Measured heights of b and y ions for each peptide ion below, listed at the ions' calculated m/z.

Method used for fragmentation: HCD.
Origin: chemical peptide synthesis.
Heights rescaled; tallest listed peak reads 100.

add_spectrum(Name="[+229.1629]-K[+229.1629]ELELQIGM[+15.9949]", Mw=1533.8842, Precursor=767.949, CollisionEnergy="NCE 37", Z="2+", peaks=[(166.05, 11, "y1"), (223.07, 16, "y2"), (336.16, 4, "y3"), (479.80, 56, "b4++"), (536.34, 40, "b5++"), (587.43, 5, "b1"), (600.37, 100, "b6++"), (656.92, 9, "b7++"), (685.43, 6, "b8++"), (716.47, 8, "b2"), (829.55, 5, "b3"), (958.60, 22, "b4"), (1071.68, 13, "b5"), (1199.74, 13, "b6"), (1312.82, 1, "b7")])

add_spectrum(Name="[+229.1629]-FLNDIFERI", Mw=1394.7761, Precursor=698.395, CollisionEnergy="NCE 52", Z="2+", peaks=[(132.10, 3, "y1"), (288.20, 19, "y2"), (377.24, 63, "b1"), (417.25, 2, "y3"), (490.32, 30, "b2"), (564.31, 47, "y4"), (604.37, 27, "b3"), (677.40, 8, "y5"), (719.39, 100, "b4"), (832.48, 5, "b5"), (906.47, 2, "y7")])

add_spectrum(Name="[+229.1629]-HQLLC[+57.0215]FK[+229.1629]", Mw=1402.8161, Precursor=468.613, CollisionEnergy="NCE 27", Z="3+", peaks=[(248.15, 55, "b2++"), (262.18, 5, "y2++"), (304.69, 100, "b3++"), (342.19, 22, "y3++"), (361.23, 29, "b4++"), (367.23, 15, "b1"), (376.28, 33, "y1"), (398.73, 5, "y4++"), (441.25, 14, "b5++"), (495.29, 27, "b2"), (523.34, 45, "y2"), (608.37, 26, "b3"), (683.37, 51, "y3"), (721.46, 11, "b4"), (796.46, 10, "y4"), (881.49, 1, "b5")])

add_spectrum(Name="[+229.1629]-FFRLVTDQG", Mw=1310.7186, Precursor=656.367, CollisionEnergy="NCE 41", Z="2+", peaks=[(204.10, 7, "y2"), (319.12, 2, "y3"), (377.24, 28, "b1"), (397.25, 6, "b4++"), (420.17, 1, "y4"), (446.78, 6, "b5++"), (497.31, 9, "b6++"), (524.31, 26, "b2"), (554.82, 100, "b7++"), (618.85, 4, "b8++"), (680.41, 6, "b3"), (788.43, 3, "y7"), (793.49, 4, "b4"), (892.56, 2, "b5"), (935.49, 10, "y8"), (993.61, 2, "b6"), (1108.64, 4, "b7")])

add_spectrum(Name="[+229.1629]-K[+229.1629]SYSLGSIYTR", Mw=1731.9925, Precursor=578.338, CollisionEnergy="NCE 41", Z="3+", peaks=[(175.12, 84, "y1"), (276.17, 11, "y2"), (294.22, 15, "b1++"), (337.73, 17, "b2++"), (419.27, 24, "b3++"), (439.23, 11, "y3"), (462.78, 52, "b4++"), (519.32, 22, "b5++"), (530.28, 4, "y9++"), (547.83, 70, "b6++"), (552.31, 7, "y4"), (587.43, 6, "b1"), (591.35, 100, "b7++"), (639.35, 9, "y5"), (647.89, 14, "b8++"), (674.46, 4, "b2"), (696.37, 34, "y6"), (779.95, 10, "b10++"), (809.45, 17, "y7"), (837.52, 4, "b3"), (896.48, 22, "y8"), (924.56, 4, "b4"), (1037.64, 4, "b5"), (1059.55, 12, "y9"), (1094.66, 5, "b6"), (1146.58, 25, "y10"), (1181.69, 10, "b7")])

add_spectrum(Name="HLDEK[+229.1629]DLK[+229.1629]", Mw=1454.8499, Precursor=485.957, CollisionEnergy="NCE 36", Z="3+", peaks=[(251.15, 33, "b2"), (366.18, 4, "b3"), (376.28, 18, "y1"), (426.74, 2, "b5++"), (481.33, 13, "y4++"), (484.26, 6, "b6++"), (489.36, 25, "y2"), (495.22, 1, "b4"), (540.80, 2, "b7++"), (545.85, 35, "y5++"), (603.36, 100, "y6++"), (659.90, 74, "y7++")])

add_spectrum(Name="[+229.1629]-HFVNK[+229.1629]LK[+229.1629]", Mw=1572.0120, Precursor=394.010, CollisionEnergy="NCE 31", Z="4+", peaks=[(184.12, 7, "b1++"), (257.65, 12, "b2++"), (307.19, 4, "b3++"), (362.23, 9, "b5+++"), (364.21, 7, "b4++"), (367.23, 72, "b1"), (376.28, 28, "y1"), (423.81, 25, "y3++"), (480.83, 100, "y4++"), (489.36, 17, "y2"), (514.30, 38, "b2"), (530.37, 26, "y5++"), (542.84, 4, "b5++"), (603.90, 5, "y6++"), (613.37, 5, "b3"), (727.41, 1, "b4")])

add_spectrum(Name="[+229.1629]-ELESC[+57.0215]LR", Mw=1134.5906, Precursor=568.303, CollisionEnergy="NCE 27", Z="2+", peaks=[(175.12, 100, "y1"), (288.20, 11, "y2"), (359.21, 53, "b1"), (448.23, 3, "y3"), (472.30, 17, "b2"), (535.27, 51, "y4"), (601.34, 54, "b3"), (664.31, 7, "y5"), (688.37, 10, "b4"), (777.39, 16, "y6"), (848.40, 26, "b5"), (961.49, 17, "b6")])

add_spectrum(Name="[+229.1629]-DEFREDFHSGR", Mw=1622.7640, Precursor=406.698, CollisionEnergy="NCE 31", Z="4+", peaks=[(175.12, 10, "y1"), (228.62, 23, "y4++"), (232.14, 8, "y2"), (302.15, 16, "y5++"), (319.17, 65, "y3"), (345.20, 13, "b1"), (384.18, 4, "y9+++"), (389.21, 5, "b4++"), (453.73, 4, "b5++"), (456.23, 10, "y4"), (474.24, 19, "b2"), (502.24, 1, "y8++"), (511.24, 100, "b6++"), (575.77, 1, "y9++"), (584.78, 12, "b7++"), (603.30, 2, "y5"), (621.31, 3, "b3"), (640.29, 1, "y10++")])

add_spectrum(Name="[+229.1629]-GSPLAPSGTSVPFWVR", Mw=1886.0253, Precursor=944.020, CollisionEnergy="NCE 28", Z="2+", peaks=[(175.12, 24, "y1"), (274.19, 4, "y2"), (287.19, 13, "b1"), (374.22, 69, "b2"), (460.27, 3, "y3"), (471.28, 1, "b3"), (524.78, 2, "y9++"), (584.36, 37, "b4"), (616.82, 3, "y11++"), (652.34, 1, "y12++"), (655.40, 100, "b5"), (704.39, 25, "y5"), (757.41, 9, "y14++"), (803.46, 3, "y6"), (839.48, 4, "b7"), (890.49, 4, "y7"), (991.54, 2, "y8"), (997.55, 3, "b9"), (1048.56, 3, "y9"), (1084.58, 5, "b10"), (1135.59, 3, "y10"), (1183.65, 24, "b11"), (1232.64, 63, "y11"), (1303.68, 15, "y12"), (1416.76, 2, "y13"), (1513.82, 20, "y14"), (1600.85, 2, "y15"), (1712.92, 3, "b15")])

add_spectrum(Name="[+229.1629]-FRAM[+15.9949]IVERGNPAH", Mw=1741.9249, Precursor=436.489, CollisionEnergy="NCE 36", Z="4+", peaks=[(156.08, 100, "y1"), (162.59, 2, "y3++"), (227.11, 4, "y2"), (267.17, 6, "b2++"), (302.69, 1, "b3++"), (324.17, 6, "y3"), (326.17, 1, "y6++"), (376.21, 2, "b4++"), (377.24, 3, "b1"), (390.69, 1, "y7++"), (416.91, 3, "b8+++"), (432.75, 2, "b5++"), (435.91, 2, "b9+++"), (440.23, 4, "y8++"), (473.93, 22, "b10+++"), (482.29, 2, "b6++"), (496.77, 2, "y9++"), (506.28, 9, "b11+++"), (529.96, 7, "b12+++"), (546.81, 2, "b7++")])

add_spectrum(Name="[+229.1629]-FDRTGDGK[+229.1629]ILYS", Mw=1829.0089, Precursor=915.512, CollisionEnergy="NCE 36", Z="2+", peaks=[(269.11, 3, "y2"), (377.24, 7, "b1"), (461.24, 5, "b6++"), (492.27, 25, "b2"), (648.37, 6, "b3"), (668.37, 43, "b8++"), (669.88, 40, "y10++"), (724.92, 45, "b9++"), (727.40, 2, "y11++"), (749.41, 8, "b4"), (781.46, 55, "b10++"), (806.44, 3, "b5"), (862.99, 31, "b11++"), (909.56, 55, "y6"), (921.46, 100, "b6"), (978.48, 3, "b7"), (1081.61, 2, "y8"), (1182.66, 7, "y9"), (1338.76, 4, "y10")])

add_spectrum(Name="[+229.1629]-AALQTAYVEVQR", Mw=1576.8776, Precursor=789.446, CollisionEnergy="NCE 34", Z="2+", peaks=[(175.12, 74, "y1"), (301.21, 91, "b1"), (303.18, 13, "y2"), (372.24, 100, "b2"), (402.25, 60, "y3"), (485.33, 68, "b3"), (531.29, 15, "y4"), (613.39, 53, "b4"), (630.36, 10, "y5"), (714.43, 33, "b5"), (785.47, 73, "b6"), (793.42, 21, "y6"), (864.46, 28, "y7"), (948.54, 54, "b7"), (965.51, 45, "y8"), (1047.60, 22, "b8"), (1093.56, 43, "y9"), (1176.65, 37, "b9"), (1206.65, 31, "y10"), (1275.71, 12, "b10"), (1277.68, 43, "y11")])

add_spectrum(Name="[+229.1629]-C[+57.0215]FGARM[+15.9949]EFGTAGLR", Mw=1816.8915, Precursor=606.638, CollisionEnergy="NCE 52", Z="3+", peaks=[(175.12, 100, "y1"), (288.20, 6, "y2"), (345.22, 10, "y3"), (361.20, 2, "y7++"), (390.20, 81, "b1"), (411.22, 7, "b5++"), (416.26, 29, "y4"), (499.24, 1, "y9++"), (537.27, 23, "b2"), (574.33, 16, "y6"), (577.29, 2, "y10++"), (594.29, 45, "b3"), (665.33, 20, "b4"), (721.40, 11, "y7"), (850.44, 5, "y8")])